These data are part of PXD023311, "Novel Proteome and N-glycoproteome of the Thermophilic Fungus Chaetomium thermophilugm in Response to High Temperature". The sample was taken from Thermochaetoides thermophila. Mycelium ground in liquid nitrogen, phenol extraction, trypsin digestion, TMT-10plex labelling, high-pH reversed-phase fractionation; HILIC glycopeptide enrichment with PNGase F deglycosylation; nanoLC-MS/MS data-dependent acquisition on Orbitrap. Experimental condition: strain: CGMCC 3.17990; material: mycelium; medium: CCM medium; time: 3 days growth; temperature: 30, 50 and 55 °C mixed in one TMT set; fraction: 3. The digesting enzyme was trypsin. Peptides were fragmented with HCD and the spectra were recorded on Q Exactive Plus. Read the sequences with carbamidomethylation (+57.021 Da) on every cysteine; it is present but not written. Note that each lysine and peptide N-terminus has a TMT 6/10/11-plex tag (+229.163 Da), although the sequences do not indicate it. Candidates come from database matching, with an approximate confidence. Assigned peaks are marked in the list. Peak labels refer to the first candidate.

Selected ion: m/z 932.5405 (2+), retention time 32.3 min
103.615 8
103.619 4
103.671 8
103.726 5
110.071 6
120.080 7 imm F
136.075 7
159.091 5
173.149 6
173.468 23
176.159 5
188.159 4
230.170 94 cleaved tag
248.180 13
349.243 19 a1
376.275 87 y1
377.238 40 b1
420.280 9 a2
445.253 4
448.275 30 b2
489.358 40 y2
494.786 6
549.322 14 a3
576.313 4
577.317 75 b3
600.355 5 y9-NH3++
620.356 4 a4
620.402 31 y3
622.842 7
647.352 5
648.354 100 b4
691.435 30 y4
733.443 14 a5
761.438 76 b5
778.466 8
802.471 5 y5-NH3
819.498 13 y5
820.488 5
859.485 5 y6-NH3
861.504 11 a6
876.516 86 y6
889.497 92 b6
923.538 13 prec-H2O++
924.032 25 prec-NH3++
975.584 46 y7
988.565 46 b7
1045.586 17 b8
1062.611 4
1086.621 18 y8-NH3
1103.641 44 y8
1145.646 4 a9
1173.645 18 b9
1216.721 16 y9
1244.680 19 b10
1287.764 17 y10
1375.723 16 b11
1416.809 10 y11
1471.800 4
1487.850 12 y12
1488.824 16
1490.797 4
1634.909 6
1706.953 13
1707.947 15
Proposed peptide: FAEAIQVGQAMIK (0.99)
Calculated mass: 1863.0694 Da
Backbone bonds with an ion: 12 of 12
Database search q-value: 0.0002
Protein's organism: Chaetomium thermophilum